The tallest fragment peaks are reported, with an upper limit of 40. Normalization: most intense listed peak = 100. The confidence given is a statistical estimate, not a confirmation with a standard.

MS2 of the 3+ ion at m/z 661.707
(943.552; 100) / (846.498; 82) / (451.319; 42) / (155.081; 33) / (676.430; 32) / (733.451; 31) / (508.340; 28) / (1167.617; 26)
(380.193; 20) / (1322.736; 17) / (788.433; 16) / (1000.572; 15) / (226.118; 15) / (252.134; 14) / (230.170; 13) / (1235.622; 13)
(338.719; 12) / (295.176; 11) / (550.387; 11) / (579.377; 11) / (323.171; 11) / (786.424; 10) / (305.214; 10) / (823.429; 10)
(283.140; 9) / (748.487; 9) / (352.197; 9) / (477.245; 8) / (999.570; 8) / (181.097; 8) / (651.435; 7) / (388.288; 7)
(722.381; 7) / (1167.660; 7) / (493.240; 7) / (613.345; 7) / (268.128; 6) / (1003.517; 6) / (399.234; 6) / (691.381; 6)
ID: LERPPETPTVDPTVK[+304.2071]
Assignment confidence: 99%
Alternatives: nothing close
Modifications: a TMTpro tag on K15
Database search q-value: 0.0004
Species: Mus musculus
Precursor neutral mass: 1982.099 Da
Stretches of unproven order: L1-R3, P4-E6, P8-D11
Fragment matches: 305.214 tag ion; 399.234 b3; 451.319 y1; 550.387 y2; 651.435 y3; 722.381 b6; 748.487 y4; 823.429 b7; 1003.517 b9-H2O; 1235.622 b11

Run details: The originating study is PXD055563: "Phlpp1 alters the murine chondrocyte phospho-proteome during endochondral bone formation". Sample species: Mus musculus. Experimental condition: material: chondrocytes; extract: total protein (unenriched); fraction: 02. Proteins were digested with trypsin. The instrument used was Orbitrap Fusion Lumos.